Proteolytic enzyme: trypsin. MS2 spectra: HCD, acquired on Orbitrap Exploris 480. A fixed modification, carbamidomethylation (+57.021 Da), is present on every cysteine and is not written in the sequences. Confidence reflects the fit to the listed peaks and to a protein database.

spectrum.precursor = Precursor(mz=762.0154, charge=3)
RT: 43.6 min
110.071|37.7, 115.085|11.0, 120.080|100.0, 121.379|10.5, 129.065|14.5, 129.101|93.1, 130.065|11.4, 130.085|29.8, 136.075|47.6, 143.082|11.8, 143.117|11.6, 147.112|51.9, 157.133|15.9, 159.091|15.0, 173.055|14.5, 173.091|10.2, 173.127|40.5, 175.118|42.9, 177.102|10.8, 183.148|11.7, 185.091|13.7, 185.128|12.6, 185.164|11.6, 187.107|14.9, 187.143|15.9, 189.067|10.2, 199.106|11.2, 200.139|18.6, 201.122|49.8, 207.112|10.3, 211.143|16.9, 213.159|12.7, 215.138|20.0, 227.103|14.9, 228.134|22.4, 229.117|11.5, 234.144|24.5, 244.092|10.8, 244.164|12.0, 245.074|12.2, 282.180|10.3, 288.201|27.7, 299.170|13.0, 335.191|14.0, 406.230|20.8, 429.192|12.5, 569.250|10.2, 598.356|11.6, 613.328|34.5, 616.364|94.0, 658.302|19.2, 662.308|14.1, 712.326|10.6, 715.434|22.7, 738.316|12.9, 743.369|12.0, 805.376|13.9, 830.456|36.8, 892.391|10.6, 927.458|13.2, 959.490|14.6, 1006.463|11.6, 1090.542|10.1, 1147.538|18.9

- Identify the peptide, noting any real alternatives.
  PTTETQFSNMGMEDVPLATSK (confidence 99%)

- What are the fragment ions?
  y1 (147.112), y2 (234.144), y3 (335.191), y4 (406.230), y6 (616.364), y7 (715.434), y8 (830.456), y9 (959.490), y10 (1090.542), b2 (199.106), b4 (429.192), b6 (658.302), b7 (805.376), b8 (892.391), b9 (1006.463), y1-H2O (129.101), y1-NH3 (130.085), y6-H2O (598.356), int(PLA) (282.180), imm(F) (120.080)